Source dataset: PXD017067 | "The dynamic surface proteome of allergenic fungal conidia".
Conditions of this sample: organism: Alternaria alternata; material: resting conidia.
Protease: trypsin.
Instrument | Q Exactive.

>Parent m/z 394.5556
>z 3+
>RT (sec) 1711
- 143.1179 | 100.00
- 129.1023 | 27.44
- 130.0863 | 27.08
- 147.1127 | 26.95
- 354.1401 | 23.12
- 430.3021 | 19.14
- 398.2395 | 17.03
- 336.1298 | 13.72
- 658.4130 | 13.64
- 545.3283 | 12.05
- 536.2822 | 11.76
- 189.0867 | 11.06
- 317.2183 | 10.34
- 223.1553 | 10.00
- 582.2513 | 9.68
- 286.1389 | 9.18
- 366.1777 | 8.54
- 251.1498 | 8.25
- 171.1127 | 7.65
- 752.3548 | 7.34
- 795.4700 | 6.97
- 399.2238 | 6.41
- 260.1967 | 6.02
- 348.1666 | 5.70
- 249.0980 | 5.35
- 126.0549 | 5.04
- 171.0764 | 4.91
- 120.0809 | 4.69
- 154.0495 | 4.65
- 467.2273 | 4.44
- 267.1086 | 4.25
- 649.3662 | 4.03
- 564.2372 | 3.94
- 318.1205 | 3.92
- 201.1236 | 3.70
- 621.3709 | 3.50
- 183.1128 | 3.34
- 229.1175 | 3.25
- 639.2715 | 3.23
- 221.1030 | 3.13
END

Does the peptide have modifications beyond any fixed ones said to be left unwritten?
No modification to report.

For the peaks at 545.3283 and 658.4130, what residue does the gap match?
The step is 113.0847; leucine or isoleucine (L/I) has residue mass 113.0841 and matches it.

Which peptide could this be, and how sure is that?
GISEHIDLGIK - very strong

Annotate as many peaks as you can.
y1-H2O: 129.1023
y1-NH3: 130.0863
a2: 143.1179
y1: 147.1127
b2: 171.1127
internal IS-H2O: 183.1128
internal IS: 201.1236
internal HI-CO: 223.1553
internal ID: 229.1175
internal EH-H2O: 249.0980
internal HI: 251.1498
y2: 260.1967
internal EH: 267.1086
internal DLG: 286.1389
y3: 317.2183
internal SEH-H2O: 336.1298
internal SEH: 354.1401
internal HID: 366.1777
y7^2+: 398.2395
internal IDLG: 399.2238
y4: 430.3021
internal ISEH: 467.2273
y5: 545.3283
y6: 658.4130
b7: 752.3548
y7: 795.4700

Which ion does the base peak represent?
m/z 143.1179 is a2: the first 2 residues (GI), charge 1+, minus CO.

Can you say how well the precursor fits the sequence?
Compared with the calculated m/z (394.5557), the error amounts to -0.2 ppm.